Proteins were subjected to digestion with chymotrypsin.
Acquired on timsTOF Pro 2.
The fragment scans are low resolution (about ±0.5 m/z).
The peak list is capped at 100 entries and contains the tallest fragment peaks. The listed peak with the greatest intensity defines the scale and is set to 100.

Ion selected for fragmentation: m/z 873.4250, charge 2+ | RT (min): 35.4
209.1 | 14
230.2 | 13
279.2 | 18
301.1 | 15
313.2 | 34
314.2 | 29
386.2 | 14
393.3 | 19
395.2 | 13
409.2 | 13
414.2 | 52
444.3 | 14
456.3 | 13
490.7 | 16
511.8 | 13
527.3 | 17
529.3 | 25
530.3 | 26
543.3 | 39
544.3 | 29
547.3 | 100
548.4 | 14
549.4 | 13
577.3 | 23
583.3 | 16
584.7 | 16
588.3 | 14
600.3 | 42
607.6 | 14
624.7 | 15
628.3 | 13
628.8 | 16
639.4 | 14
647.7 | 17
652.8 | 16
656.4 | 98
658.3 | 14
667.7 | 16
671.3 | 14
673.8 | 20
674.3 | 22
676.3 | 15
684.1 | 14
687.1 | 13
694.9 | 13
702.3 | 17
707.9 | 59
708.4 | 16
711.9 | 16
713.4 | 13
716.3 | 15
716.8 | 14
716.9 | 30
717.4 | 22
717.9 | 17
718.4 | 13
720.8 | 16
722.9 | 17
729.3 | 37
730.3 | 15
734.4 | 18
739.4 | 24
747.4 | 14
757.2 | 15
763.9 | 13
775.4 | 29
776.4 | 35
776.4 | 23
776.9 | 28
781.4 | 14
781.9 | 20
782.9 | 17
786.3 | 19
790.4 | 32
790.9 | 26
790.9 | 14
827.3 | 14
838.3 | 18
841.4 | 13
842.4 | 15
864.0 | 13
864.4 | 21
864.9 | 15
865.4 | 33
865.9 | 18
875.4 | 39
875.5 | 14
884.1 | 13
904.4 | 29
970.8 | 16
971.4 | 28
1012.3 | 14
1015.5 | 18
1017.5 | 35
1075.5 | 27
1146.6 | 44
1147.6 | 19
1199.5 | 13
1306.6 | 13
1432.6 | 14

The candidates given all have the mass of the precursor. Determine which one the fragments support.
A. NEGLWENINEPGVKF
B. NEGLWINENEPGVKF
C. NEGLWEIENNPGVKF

Which one? C, NEGLWEIENNPGVKF. Matched b and y ions: 13 for A, 13 for B and 15 for C.

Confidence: 99%
Annotation: y(5) at 547.3, b(4) at 414.2, y(10) at 1146.6, b(5) at 600.3, b(6) at 729.3, y(9) at 1017.5, y(7) at 775.4, y(8) at 904.4, b(8) at 971.4, prec-H2O 2+ at 864.4, y(10) iso1 at 1147.6, y(3) at 393.3, b(5)-NH3 at 583.3, b(7) at 842.4, b(6) iso1 at 730.3, b(3) at 301.1, a(4) at 386.2, y(5) iso1 at 548.4, b(10) at 1199.5